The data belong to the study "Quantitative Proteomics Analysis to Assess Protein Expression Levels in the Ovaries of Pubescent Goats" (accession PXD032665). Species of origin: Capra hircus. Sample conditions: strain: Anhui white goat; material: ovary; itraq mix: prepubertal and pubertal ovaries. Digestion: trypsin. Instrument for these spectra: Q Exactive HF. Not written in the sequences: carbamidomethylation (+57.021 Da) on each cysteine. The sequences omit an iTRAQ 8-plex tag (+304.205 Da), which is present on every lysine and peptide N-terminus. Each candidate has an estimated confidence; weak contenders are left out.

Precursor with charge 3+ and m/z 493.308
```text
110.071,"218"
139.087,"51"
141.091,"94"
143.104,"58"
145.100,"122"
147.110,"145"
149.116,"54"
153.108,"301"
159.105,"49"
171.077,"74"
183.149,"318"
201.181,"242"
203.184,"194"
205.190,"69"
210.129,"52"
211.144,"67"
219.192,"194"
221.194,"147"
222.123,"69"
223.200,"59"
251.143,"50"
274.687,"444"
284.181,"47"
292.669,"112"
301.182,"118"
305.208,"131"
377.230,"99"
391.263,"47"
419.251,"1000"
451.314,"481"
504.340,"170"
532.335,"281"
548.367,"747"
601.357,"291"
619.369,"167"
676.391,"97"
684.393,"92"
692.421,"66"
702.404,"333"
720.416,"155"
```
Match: NLSTPLPK (0.99)
Explained intensity: 62%; Bond coverage: 6 of 7; Neutral mass: 1476.902 Da; Residues whose order the peaks leave open: P5-L6
Matched peaks:
mz,ion
183.149,internal PL-CO
211.144,internal PL
274.687,y2^2+
305.208,tag ion
419.251,b1
451.314,y1
504.340,a2
532.335,b2
548.367,y2
601.357,b3-H2O
619.369,b3
692.421,a4
702.404,b4-H2O
720.416,b4